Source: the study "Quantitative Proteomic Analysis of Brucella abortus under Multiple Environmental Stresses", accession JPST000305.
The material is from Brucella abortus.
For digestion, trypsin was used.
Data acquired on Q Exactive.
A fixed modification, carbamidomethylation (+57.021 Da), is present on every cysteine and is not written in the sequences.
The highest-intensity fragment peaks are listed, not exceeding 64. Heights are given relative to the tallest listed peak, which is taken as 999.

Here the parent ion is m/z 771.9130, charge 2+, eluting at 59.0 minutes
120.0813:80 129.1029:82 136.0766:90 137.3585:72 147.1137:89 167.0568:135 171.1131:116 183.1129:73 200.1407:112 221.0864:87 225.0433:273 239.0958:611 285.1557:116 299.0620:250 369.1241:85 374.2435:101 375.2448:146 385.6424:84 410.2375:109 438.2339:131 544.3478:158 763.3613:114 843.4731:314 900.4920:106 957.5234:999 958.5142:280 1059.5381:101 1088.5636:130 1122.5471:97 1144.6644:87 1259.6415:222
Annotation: 129.1029 is y1-18, 147.1137 is y1, 171.1131 is b2, 285.1557 is internal-LGN, 438.2339 is b5-17, 544.3478 is y5, 843.4731 is y8, 900.4920 is y9, 957.5234 is y10, 1088.5636 is y11, 1259.6415 is y13
Candidate: IGLGNMGGPMAANLVK, 99%
Modified residues: none
Molecular formula: C66H115N19O19S2
Explained intensity: 45%
Backbone bonds with an ion: 8 of 15
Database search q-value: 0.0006
Source protein: 3-hydroxyisobutyrate dehydrogenase (mmsB, Q57CI4)
Residues: 7-22
Order not fixed by the main ion series: I1-G2, G4-N5, P9-A11, A12-V15